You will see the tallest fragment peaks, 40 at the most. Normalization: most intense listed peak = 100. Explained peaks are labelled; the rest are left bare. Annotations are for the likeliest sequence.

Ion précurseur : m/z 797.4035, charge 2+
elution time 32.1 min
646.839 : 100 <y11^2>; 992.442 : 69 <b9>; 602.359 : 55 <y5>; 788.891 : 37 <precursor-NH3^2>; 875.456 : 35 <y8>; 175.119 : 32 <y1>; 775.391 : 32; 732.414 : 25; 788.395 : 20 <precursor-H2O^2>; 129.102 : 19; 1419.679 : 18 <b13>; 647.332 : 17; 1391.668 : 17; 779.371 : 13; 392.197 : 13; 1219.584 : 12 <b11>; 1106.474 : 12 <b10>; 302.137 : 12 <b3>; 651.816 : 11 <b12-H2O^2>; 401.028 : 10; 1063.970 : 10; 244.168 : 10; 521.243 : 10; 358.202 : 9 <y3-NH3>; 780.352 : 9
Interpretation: SVDFNRGTDNITVR
Estimated confidence: strong, 90%
Also possible: -
Modifications: none
Formula: C66H108N22O24
Precursor error: +1.1 ppm
Matched intensity: 70%
Bonds covered: 6 of 13
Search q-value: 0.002
Measured neutral mass: 1592.792 Da
Residues whose order the peaks leave open: S1-D3, F4-R6, G7-D9, T12-V13

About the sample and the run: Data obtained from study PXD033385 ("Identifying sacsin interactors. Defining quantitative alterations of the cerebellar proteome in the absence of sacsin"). The study covers Homo sapiens and Mus musculus. Conditions of this sample: strain: C57BL/6; material: cerebellum; genotype: Sacs knockout; extract: whole tissue lysate (8 M urea); method: Orbitrap Exploris 480. Peptides were generated by digestion with trypsin. Ion dissociation was performed by HCD.